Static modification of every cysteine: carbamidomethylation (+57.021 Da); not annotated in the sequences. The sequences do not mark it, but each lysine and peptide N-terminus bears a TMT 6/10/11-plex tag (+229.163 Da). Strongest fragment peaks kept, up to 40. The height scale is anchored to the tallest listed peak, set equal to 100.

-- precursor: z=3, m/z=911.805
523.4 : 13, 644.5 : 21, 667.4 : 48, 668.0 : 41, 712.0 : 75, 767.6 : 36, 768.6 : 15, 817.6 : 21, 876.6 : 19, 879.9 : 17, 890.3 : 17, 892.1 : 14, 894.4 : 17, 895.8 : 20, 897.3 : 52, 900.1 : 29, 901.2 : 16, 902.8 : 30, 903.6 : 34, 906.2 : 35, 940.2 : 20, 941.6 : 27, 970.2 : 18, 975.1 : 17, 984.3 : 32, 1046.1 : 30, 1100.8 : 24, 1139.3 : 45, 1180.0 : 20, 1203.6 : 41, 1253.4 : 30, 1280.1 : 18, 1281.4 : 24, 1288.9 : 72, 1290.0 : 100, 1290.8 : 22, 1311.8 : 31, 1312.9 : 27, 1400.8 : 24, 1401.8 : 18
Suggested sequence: VEGEVNSGVGQDGSLLSSPFFK, carrying a sodium ion in place of a proton (+21.982 Da) at an undetermined site
Confidence: 0.40
Other possibilities: anything else [0.60]
Measured neutral mass: 2732.393 Da
Peaks accounted for: 523.4 y2; 644.5 b4; 712.0 b12++; 767.6 y4; 768.6 y4 M+1; 817.6 y13++; 895.8 y15++; 897.3 b16++; 906.2 precursor-H2O+++; 941.6 y6; 975.1 b18-H2O++; 984.3 b18++; 1100.8 b9; 1180.0 b21++; 1203.6 y21++; 1311.8 y10; 1312.9 y10 M+1

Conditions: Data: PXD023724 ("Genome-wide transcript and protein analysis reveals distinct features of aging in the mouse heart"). Sample source (organism): Mus musculus. Digestion protease: trypsin. Recorded with CID fragmentation (instrument: Orbitrap Fusion). Fragment m/z values are accurate only to about 0.5.